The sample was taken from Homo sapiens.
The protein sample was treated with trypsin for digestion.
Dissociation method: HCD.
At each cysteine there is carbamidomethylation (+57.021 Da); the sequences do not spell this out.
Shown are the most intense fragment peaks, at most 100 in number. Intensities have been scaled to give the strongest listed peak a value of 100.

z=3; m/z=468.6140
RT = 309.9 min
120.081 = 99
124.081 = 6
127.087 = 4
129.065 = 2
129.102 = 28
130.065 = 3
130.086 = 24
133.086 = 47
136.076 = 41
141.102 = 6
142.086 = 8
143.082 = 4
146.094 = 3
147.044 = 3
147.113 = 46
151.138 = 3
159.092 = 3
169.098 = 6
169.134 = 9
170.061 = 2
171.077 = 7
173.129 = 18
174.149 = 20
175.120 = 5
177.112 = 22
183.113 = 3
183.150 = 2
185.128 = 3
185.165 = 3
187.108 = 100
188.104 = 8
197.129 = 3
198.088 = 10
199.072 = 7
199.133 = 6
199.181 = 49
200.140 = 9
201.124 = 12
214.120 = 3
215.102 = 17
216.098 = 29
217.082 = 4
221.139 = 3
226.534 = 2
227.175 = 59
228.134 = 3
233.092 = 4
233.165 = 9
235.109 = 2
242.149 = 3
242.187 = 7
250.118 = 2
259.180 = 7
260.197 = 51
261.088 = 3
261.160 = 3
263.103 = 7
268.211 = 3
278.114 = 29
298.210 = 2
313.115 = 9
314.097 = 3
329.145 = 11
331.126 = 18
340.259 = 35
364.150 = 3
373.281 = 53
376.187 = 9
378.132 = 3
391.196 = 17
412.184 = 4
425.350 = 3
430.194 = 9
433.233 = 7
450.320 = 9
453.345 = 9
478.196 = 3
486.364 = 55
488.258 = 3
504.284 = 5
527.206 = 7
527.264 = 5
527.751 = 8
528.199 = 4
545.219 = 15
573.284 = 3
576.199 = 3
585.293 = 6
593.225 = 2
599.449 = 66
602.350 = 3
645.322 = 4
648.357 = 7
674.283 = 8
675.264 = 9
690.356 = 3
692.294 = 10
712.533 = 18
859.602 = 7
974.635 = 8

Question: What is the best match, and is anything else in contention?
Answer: DVNTDFLLILLK (0.99)

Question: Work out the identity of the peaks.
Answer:
- y1, 147.113
- y2, 260.197
- y3, 373.281
- y4, 486.364
- y5, 599.449
- y6, 712.533
- y7, 859.602
- y8, 974.635
- b2, 215.102
- b3, 329.145
- b4, 430.194
- b5, 545.219
- b6, 692.294
- y1-18, 129.102
- y1-17, 130.086
- y2-18, 242.187
- b4-18, 412.184
- b5-18, 527.206
- b5-17, 528.199
- b6-18, 674.283
- b6-17, 675.264
- a2, 187.108
- int NT-28, 188.104
- int NT-18, 198.088
- int TD-18, 199.072
- int LL-28, 199.181
- int VN, 214.120
- int NT, 216.098
- int TD, 217.082
- int LL, 227.175
- int FL-28, 233.165
- int DF-28, 235.109
- int FL, 261.160
- int DF, 263.103
- int NTD-18, 313.115
- int NTD, 331.126
- int LLI, 340.259
- int TDF, 364.150
- int DFL, 376.187
- int LLIL, 453.345
- int NTDF, 478.196
- imm(F), 120.081

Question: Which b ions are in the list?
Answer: b2, b3, b4, b5 and b6.

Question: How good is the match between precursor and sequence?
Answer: By calculation the m/z is 468.6097, which means an error of +9.2 ppm.

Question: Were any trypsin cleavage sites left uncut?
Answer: No missed cleavages.

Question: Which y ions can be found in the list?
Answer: y1, y2, y3, y4, y5, y6, y7 and y8.